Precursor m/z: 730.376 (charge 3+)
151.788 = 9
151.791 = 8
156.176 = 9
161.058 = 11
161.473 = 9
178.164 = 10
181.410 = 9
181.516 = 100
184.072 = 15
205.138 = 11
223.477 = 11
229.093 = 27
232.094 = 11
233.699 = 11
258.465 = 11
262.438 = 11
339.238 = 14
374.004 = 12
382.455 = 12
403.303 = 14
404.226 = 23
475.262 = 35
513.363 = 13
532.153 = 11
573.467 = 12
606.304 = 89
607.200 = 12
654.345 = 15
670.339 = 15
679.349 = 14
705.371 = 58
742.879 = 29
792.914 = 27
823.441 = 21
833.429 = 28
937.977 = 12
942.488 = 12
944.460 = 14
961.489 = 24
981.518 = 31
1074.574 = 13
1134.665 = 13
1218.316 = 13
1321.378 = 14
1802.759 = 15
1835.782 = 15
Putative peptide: NNPLKQQLEYQQVMAGATR
Estimated probability: 90%
Mods: none | Formula: C93H153N29O30S | Monoisotopic mass: 2188.1059 Da | Intensity explained: 43% | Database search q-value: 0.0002 | Protein's organism: Chlamydomonas reinhardtii | Measured neutral mass: 2188.106 Da
What each peak is:
404.226 y4
475.262 y5
606.304 y6
705.371 y7
833.429 y8
961.489 y9
654.345 y17³⁺
229.093 b2
823.441 b7
742.879 b12²⁺
944.460 y9-NH3
670.339 b11-NH3²⁺
339.238 PLK internal

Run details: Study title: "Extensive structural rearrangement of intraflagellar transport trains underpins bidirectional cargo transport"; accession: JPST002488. Sample origin: Chlamydomonas reinhardtii. Sample details: strain: CC-4422 (dhc1b-3, mt+); genotype: dhc1b-3 temperature-sensitive dynein-2 heavy chain mutant; material: cilia; treatment: 34 °C for 10 hours, in situ DSSO cross-linking; medium: Tris-acetate-phosphate (TAP); extract: DSSO cross-linked peptides, size exclusion chromatography fraction; fraction: SEC C4. Digestion enzyme: trypsin. Recorded on Orbitrap Eclipse.